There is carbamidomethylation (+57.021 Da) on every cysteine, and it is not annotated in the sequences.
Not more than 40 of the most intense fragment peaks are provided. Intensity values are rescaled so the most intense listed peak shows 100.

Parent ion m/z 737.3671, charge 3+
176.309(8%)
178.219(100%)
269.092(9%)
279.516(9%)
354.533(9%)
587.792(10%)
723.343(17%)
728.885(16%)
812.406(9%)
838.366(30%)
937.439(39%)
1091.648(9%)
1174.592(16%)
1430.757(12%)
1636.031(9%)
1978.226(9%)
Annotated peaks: 723.343 (y6), 838.366 (y7 +D), 937.439 (y8 +V), 1174.592 (b9), 587.792 (b9++)
Putative IDs:
- VRIEK[GG]MSSEVVDSNPYSR: 0.60
- something else: 0.40
Measured neutral mass: 2209.079 Da

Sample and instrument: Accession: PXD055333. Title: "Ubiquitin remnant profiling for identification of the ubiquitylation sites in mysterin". The sample was prepared from Homo sapiens. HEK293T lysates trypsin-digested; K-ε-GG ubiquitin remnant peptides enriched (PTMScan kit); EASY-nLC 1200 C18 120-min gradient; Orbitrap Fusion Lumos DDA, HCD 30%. Sample conditions: strain: HEK293T; material: cells; genotype: mysterin RING finger mutant (H4014N) overexpression; extract: K-ε-GG ubiquitin remnant peptide enrichment. Protein cleavage by trypsin. MS instrument: Orbitrap Fusion Lumos | fragmentation: HCD.